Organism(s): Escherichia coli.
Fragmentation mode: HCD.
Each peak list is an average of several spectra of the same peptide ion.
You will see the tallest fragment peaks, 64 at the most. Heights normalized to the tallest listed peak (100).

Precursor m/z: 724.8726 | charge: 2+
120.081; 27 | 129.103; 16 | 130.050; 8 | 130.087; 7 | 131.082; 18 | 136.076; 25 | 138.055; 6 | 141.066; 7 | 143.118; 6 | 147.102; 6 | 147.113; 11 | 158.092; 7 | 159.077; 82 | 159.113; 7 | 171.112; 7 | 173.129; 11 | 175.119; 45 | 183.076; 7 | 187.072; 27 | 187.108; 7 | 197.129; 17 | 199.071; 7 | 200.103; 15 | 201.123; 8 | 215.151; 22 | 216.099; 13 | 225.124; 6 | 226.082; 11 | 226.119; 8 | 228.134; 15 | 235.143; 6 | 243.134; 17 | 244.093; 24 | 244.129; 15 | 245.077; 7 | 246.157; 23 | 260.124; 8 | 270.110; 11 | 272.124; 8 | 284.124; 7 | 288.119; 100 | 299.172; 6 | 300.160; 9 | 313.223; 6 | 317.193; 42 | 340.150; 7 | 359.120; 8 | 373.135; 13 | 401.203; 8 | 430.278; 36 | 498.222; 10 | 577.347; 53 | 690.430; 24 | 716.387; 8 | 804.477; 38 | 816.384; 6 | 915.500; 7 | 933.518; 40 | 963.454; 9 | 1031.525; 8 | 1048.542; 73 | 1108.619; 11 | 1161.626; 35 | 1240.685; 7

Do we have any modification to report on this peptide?
Modifications to report: none.

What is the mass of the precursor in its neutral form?
Using (m/z − 1.00728) × 2, the mass is 1447.731 Da.

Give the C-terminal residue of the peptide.
Residue: arginine (R).

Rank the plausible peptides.
TGELDENLFLAAR
Confidence: 0.99
Could also be: nothing close

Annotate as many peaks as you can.
Imm-F (120.081), a2 (131.082), b2-H2O (141.066), y1-NH3 (158.092), b2 (159.077), y1 (175.119), int(GE) (187.072), int(EN-CO) (216.099), int(EL-H2O) (225.124), int(EN-H2O) (226.082), int(NL) (228.134), int(EL) (243.134), int(EN) (244.093), int(DE) (245.077), y2 (246.157), a3 (260.124), b3-H2O (270.110), b3 (288.119), int(GEL) (300.160), y3 (317.193), int(DEN) (359.120), b4 (401.203), y4 (430.278), b5-H2O (498.222), y5 (577.347), y6 (690.430), y7 (804.477), y8-H2O (915.500), y8 (933.518), y9-NH3 (1031.525), y9 (1048.542), y10 (1161.626)

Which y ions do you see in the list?
y1, y2, y3, y4, y5, y6, y7, y8, y9 and y10.

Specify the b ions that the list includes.
b2, b3 and b4.

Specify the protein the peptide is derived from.
Large ribosomal subunit protein uL4 (rplD, P60723), residues 150 to 162.